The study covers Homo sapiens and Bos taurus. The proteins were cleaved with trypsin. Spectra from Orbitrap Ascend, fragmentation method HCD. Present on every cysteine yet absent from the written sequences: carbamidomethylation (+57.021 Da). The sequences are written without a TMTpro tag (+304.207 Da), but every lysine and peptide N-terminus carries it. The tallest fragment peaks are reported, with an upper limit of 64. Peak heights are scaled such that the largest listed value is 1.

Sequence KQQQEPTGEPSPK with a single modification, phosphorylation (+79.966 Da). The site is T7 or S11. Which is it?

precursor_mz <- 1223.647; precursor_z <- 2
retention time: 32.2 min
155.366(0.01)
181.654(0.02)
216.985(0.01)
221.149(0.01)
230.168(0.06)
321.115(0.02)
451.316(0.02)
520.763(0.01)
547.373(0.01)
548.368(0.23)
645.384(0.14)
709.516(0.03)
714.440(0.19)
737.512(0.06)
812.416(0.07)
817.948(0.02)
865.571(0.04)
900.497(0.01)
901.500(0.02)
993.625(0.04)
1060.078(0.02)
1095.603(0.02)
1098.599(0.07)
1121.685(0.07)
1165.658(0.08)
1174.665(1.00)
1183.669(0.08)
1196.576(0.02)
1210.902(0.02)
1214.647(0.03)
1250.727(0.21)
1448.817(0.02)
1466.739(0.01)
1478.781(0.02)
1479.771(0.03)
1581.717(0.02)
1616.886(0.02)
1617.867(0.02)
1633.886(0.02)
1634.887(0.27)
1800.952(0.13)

Ion evidence (y4 at 812.416, b9(2+) at 817.948 and b9 at 1634.887) fits S11, not T7. So it is S11: KQQQEPTGEPS[+79.9663]PK.

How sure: near certain, 99%
Identified fragments: 451.316 [y1], 548.368 [y2], 709.516 [a1], 714.440 [y4-H3PO4], 737.512 [b1], 812.416 [y4], 817.948 [b9(2+)], 865.571 [b2], 900.497 [y6-H3PO4], 901.500 [y6-H3PO4 iso1], 993.625 [b3], 1098.599 [y8-H3PO4], 1121.685 [b4], 1174.665 [prec-H3PO4(2+)], 1196.576 [y8], 1214.647 [prec-H2O(2+)], 1250.727 [b5], 1448.817 [b7], 1616.886 [b9-H2O], 1617.867 [b9-NH3], 1634.887 [b9], 1800.952 [b11-H3PO4]